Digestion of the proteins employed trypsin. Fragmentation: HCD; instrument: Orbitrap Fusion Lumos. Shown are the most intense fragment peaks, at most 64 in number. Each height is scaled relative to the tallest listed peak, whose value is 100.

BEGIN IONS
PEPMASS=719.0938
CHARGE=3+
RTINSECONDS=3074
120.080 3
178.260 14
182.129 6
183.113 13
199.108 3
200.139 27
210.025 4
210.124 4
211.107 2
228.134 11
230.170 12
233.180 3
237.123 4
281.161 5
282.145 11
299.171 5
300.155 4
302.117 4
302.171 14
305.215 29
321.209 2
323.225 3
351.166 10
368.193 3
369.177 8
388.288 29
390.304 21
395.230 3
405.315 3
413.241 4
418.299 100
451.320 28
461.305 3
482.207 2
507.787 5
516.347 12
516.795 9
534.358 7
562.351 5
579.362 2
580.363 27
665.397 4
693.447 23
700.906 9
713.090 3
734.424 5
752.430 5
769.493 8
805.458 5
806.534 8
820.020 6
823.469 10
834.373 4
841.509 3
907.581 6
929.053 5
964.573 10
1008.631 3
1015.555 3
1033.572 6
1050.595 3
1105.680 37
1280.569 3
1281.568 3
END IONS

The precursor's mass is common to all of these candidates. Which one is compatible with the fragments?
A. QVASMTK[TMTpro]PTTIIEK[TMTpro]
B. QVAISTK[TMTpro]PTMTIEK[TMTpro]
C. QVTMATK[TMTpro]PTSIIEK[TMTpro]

A, that is, QVASMTK[TMTpro]PTTIIEK[TMTpro]. b and y ions matched in the spectrum: 14 for A, 7 for B and 6 for C.

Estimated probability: 0.99
Fragment matches: 199.108 -> int PT; 200.139 -> a2; 210.124 -> b2-H2O; 211.107 -> b2-NH3; 228.134 -> b2; 281.161 -> b3-H2O; 282.145 -> b3-NH3; 299.171 -> b3; 300.155 -> int PTT; 305.215 -> whole tag; 368.193 -> b4-H2O; 369.177 -> b4-NH3; 413.241 -> int PTTI; 451.320 -> y1; 516.347 -> int TK[TMTpro]-H2O; 516.795 -> b7-H2O++; 534.358 -> int TK[TMTpro]; 562.351 -> y2-H2O; 580.363 -> y2; 665.397 -> int MTK[TMTpro]; 693.447 -> y3; 713.090 -> parent-H2O+++; 752.430 -> int SMTK[TMTpro]; 769.493 -> y8++; 806.534 -> y4; 820.020 -> y9++; 907.581 -> y5; 929.053 -> y11++; 964.573 -> y12++; 1008.631 -> y6; 1033.572 -> b7-NH3; 1050.595 -> b7; 1105.680 -> y7